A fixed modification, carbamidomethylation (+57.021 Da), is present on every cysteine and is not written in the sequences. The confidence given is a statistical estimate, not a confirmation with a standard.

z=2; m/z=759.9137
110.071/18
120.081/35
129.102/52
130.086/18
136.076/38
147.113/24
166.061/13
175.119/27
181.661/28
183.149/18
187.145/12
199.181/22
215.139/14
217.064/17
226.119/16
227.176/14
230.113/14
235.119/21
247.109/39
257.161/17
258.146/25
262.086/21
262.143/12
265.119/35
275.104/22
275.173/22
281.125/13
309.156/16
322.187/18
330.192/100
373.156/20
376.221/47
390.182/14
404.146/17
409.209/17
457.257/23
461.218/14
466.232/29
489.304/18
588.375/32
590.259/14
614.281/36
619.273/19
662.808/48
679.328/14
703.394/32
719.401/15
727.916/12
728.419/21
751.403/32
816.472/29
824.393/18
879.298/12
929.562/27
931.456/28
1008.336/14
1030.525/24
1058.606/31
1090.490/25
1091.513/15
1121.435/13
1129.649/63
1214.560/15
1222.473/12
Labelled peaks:
147.113 y1
275.173 y2
376.221 y3
489.304 y4
588.375 y5
703.394 y6
929.562 y8
1058.606 y9
1129.649 y10
262.086 b2
390.182 b3
461.218 b4
590.259 b5
931.456 b8
466.232 b8 2+
1030.525 b9
129.102 y1-H2O
130.086 y1-NH3
257.161 y2-H2O
258.146 y2-NH3
373.156 b3-NH3
727.916 prec-CH4SO 2+
751.403 prec-NH3 2+
728.419 prec-CH4SO 2+ isotope
Proposed peptide: M[+15.9949]NKAELIDVLTQK (99%)
Modifications: oxidation on M1
Elemental formula: C65H115N17O22S
Precursor mass error: +0.3 ppm
Intensity explained: 41%
Bonds covered: 10 of 12
Source protein: DNA-binding protein HupB (hupB, P9WMK7)
Order not shown by the fragments: M1-N2

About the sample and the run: organism=Mycobacterium tuberculosis H37Rv. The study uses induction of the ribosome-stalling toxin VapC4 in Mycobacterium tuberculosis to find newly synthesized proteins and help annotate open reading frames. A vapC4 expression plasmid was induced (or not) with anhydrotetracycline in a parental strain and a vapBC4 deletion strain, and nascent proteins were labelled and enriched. Digestion: trypsin. The instrument in this experiment was Orbitrap Eclipse.